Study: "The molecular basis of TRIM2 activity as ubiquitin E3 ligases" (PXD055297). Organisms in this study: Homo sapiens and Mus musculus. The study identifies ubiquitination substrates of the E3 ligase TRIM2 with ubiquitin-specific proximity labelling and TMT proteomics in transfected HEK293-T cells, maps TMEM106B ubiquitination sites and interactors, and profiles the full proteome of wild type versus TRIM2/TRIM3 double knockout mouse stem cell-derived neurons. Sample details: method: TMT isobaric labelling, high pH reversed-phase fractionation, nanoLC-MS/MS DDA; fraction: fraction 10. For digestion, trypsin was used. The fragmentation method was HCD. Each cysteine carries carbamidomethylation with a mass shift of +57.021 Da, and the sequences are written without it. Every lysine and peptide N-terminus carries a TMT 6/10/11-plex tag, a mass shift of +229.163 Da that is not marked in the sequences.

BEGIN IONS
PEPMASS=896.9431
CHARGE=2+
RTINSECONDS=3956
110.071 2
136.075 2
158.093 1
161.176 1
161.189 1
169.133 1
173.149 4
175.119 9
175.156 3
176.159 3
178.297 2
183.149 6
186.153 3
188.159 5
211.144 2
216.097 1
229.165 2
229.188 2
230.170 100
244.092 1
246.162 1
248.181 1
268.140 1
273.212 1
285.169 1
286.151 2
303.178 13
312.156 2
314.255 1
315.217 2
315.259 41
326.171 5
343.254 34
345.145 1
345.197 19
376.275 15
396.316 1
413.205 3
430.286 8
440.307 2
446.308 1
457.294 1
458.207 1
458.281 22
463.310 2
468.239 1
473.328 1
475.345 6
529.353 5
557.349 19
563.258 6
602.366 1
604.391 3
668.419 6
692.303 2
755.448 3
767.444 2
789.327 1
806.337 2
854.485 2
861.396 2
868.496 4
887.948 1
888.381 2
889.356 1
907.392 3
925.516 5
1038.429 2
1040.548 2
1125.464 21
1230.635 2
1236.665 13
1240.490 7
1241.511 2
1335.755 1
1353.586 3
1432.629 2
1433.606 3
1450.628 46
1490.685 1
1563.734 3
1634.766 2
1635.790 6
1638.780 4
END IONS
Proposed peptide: IPIDSMTNEMEQR
P(correct): 99%
Mass error: +1.0 ppm; Matched intensity: 62%; Bonds covered: 11 of 12; Precursor neutral mass: 1791.872 Da; Residues whose order the peaks leave open: M10-E11
Peaks accounted for: 158.093 [y1-NH3], 175.119 [y1], 183.149 [int. PI-CO], 211.144 [int. PI], 216.097 [int. TN], 230.170 [intact tag], 244.092 [int. NE], 285.169 [y2-H2O], 286.151 [y2-NH3], 303.178 [y2], 315.259 [a1], 326.171 [int. PID], 343.254 [b1], 413.205 [int. PIDS], 440.307 [b2], 563.258 [y4], 668.419 [b4], 692.303 [y5], 755.448 [b5], 789.327 [y6-NH3], 806.337 [y6], 907.392 [y7], 1038.429 [y8], 1125.464 [y9], 1230.635 [b9], 1240.490 [y10], 1353.586 [y11], 1432.629 [y12-H2O], 1433.606 [y12-NH3], 1450.628 [y12]